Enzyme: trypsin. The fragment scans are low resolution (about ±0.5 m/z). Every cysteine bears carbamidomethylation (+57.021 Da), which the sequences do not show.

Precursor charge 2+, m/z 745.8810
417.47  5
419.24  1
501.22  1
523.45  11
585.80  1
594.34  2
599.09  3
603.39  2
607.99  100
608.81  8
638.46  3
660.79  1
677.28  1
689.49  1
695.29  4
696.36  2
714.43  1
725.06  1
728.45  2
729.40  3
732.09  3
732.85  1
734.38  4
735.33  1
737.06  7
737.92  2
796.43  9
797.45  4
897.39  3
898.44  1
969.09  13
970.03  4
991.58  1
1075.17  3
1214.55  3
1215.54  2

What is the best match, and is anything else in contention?
IYPGYTPPTPQEK
Confidence: 0.99

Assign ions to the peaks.
501.22 -> y4, 796.43 -> y7, 897.39 -> y8, 1214.55 -> y11, 607.99 -> y11²⁺, 695.29 -> b6, 1215.54 -> b11, 677.28 -> b6-H2O, 737.06 -> prec-H2O²⁺, 696.36 -> b6 13C, 797.45 -> y7 13C, 898.44 -> y8 13C